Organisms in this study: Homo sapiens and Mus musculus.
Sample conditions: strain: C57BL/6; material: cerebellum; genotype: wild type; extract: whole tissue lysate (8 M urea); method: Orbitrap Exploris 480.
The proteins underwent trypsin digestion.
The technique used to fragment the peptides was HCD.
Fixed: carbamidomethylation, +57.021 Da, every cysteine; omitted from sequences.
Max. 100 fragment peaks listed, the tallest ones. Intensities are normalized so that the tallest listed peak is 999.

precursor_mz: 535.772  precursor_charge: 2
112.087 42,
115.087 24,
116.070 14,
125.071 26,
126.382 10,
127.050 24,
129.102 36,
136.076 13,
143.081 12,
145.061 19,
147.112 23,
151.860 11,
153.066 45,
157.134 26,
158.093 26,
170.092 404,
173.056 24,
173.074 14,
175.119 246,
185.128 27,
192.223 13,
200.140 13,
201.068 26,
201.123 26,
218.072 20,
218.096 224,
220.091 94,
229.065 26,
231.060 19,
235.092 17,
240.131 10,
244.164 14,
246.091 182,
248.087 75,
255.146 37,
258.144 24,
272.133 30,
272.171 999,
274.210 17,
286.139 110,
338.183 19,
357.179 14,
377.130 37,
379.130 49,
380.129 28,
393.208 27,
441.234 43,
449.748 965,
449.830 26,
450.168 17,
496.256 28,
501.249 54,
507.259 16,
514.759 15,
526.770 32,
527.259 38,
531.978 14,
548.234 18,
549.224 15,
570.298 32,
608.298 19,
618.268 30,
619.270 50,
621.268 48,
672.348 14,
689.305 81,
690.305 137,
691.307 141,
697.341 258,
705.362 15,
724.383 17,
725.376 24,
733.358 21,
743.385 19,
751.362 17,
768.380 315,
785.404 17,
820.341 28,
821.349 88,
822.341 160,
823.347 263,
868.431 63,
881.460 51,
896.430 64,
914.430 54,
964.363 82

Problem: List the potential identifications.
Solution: GDLAGRYYR, 0.99

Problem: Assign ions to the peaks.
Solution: [(112.087, "imm(R-NH3)"), (136.076, "imm(Y)"), (145.061, "a2"), (158.093, "y1-NH3"), (173.056, "b2"), (175.119, "y1"), (258.144, "a3"), (286.139, "b3"), (338.183, "y2"), (357.179, "b4"), (393.208, "y6++"), (441.234, "y7-NH3++"), (449.748, "y7++"), (501.249, "y3"), (507.259, "y8++"), (526.770, "precursor-H2O++"), (527.259, "precursor-NH3++"), (570.298, "b6"), (697.341, "y5-NH3"), (733.358, "b7"), (768.380, "y6-NH3"), (785.404, "y6"), (868.431, "a8"), (881.460, "y7-NH3"), (896.430, "b8")]

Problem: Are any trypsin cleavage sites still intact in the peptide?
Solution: 1, namely after R6.